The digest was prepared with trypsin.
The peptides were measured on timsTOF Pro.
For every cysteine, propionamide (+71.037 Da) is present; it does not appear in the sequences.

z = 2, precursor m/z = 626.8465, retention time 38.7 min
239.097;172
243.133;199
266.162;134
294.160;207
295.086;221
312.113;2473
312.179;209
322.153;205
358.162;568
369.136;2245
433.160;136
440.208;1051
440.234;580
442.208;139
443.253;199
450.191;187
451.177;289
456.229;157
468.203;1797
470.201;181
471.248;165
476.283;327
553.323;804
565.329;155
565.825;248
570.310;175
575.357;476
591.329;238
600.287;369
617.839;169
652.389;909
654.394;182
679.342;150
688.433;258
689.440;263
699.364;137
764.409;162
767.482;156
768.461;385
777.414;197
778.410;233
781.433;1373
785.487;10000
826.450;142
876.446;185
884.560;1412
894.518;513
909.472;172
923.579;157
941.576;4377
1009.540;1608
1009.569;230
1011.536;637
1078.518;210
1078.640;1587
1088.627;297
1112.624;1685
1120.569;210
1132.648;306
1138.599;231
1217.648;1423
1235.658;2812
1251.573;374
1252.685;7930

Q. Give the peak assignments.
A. 785.487 is y7, 1252.685 is precursor, 941.576 is y9, 312.113 is b2, 369.136 is b3, 468.203 is b4, 1078.640 is y10, 884.560 is y8, 440.208 is a4, 575.357 is y5, 768.461 is y7-NH3, 476.283 is y4, 688.433 is y6, 777.414 is b7, 450.191 is b4-H2O, 617.839 is precursor-H2O++, 923.579 is y9-H2O, 767.482 is y7-H2O

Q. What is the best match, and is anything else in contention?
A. CHGVPLVTISR [99%]

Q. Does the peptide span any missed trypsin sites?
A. No site was missed.

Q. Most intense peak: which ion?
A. Peak m/z 785.487 -> y7: the last 7 residues (PLVTISR), charge 1+.